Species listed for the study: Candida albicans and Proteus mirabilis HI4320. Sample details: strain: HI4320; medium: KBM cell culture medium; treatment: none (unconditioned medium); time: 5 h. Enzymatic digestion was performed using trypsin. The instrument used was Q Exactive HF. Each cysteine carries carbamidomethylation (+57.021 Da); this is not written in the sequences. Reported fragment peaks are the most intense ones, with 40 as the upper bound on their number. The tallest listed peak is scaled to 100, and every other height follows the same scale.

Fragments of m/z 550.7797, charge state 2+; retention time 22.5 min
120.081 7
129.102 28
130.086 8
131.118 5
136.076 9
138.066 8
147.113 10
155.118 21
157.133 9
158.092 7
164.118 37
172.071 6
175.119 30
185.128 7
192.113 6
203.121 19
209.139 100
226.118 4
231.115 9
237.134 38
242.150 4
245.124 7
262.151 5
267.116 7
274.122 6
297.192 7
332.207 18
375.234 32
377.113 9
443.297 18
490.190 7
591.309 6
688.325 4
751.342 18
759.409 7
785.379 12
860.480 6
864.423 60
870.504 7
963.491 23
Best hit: HVLCTDISR
How sure: high
Runners-up: none in contention
Modifications: only the fixed ones; Monoisotopic mass: 1099.5444 Da; Matched intensity: 57%; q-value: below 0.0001; Order not fixed by the main ion series: T5-D6
Fragment ions: y1-NH3 158.092, y1 175.119, a2 209.139, b2 237.134, y2-NH3 245.124, y2 262.151, internal-LC 274.122, b3-H2O 332.207, y3 375.234, internal-CTD 377.113, y5 591.309, y6 751.342, y7 864.423, y8 963.491